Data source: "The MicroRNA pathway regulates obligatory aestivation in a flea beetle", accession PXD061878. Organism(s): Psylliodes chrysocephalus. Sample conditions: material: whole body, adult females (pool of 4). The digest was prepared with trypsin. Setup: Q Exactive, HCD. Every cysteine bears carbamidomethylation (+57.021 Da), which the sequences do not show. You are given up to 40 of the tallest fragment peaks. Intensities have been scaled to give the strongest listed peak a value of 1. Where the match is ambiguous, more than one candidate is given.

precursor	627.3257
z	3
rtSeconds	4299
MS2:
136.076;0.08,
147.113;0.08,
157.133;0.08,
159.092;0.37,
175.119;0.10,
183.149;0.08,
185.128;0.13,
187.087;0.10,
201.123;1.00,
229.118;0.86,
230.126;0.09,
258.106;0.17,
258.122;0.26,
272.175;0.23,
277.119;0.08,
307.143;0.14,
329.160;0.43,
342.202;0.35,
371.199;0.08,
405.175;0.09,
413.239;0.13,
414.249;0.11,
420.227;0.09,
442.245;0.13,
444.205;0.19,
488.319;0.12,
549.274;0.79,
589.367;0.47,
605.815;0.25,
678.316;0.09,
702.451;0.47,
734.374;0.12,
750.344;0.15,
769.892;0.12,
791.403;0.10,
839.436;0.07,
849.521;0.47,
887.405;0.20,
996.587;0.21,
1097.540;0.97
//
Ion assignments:
ion	m/z
y1	147.11
y2	307.14
y3	420.23
y6	750.34
y7	887.41
y7^2	444.21
y9	1097.54
y9^2	549.27
y10^2	605.82
y12^2	734.37
y13^2	769.89
b2	229.12
b3	342.20
b4	413.24
a2	201.12
int LA-CO	157.13
int LA	185.13
int AW	258.12
int AAW	329.16
int LAAW	442.25
int PIHSQD	678.32
immonium W	159.09
Proposed sequence: DLLAAWIPIHSQDICK
Posterior probability: 90%
Runners-up: none in contention
Modified residues: only the fixed ones; Molecular formula: C85H134N22O24S; Theoretical neutral mass: 1878.9662 Da; Matched intensity: 69%; Cleavages seen: 10 of 15; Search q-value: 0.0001; Protein's organism: Psylliodes chrysocephalus; Precursor neutral mass: 1878.955 Da; Order not shown by the fragments: D1-L2, A5-W6, P8-I9, S11-D13